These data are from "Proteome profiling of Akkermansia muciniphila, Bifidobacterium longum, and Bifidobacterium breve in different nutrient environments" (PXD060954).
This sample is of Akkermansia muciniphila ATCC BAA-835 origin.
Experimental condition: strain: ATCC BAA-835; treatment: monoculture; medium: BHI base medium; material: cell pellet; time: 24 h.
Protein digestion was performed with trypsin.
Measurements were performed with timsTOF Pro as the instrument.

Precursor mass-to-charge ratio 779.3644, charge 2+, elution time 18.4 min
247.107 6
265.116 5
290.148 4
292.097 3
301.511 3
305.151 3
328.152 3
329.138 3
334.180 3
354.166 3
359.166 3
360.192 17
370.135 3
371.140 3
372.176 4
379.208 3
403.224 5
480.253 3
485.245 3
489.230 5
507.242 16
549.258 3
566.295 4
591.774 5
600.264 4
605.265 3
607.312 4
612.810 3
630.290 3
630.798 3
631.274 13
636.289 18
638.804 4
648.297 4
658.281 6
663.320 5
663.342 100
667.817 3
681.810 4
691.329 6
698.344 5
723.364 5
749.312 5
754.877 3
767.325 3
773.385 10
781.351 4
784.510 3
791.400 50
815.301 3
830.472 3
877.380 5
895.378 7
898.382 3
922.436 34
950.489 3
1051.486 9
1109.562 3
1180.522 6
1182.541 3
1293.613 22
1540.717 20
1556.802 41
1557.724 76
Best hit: YTLEEMQPYLDR
Confidence: 0.99
Other candidates: none in contention
Modifications: none
Molecular formula: C69H104N16O23S
Calculated mass: 1556.7181 Da
Mass error: -2.5 ppm
Cleavages seen: 9 of 11
Protein match: ABC transporter permease (Amuc_1992, B2UP32)
Protein positions: 162-173
Organism: Akkermansia muciniphila
Observed mass: 1556.714 Da
Residues the ladder does not order: Y1-T2, D11-R12
What each peak is:
247.107 6 b2-H2O
265.116 5 b2
290.148 4 y2
292.097 3 ?
301.511 3 ?
305.151 3 ?
328.152 3 ?
329.138 3 ?
334.180 3 ?
354.166 3 internal LEE-H2O
359.166 3 ?
360.192 17 b3-H2O
370.135 3 ?
371.140 3 ?
372.176 4 internal LEE
379.208 3 ?
403.224 5 y3
480.253 3 ?
485.245 3 ?
489.230 5 b4-H2O
507.242 16 b4
549.258 3 y4-NH3
566.295 4 y4
591.774 5 ?
600.264 4 ?
605.265 3 ?
607.312 4 ?
612.810 3 ?
630.290 3 ?
630.798 3 ?
631.274 13 ?
636.289 18 b5
638.804 4 y10-NH3++
648.297 4 ?
658.281 6 ?
663.320 5 ?
663.342 100 y5
667.817 3 ?
681.810 4 ?
691.329 6 ?
698.344 5 ?
723.364 5 ?
749.312 5 b6-H2O
754.877 3 ?
767.325 3 b6
773.385 10 y6-H2O
781.351 4 ?
784.510 3 ?
791.400 50 y6
815.301 3 ?
830.472 3 ?
877.380 5 b7-H2O
895.378 7 b7
898.382 3 ?
922.436 34 y7
950.489 3 ?
1051.486 9 y8
1109.562 3 ?
1180.522 6 y9
1182.541 3 ?
1293.613 22 y10
1540.717 20 ?
1556.802 41 ?
1557.724 76 parent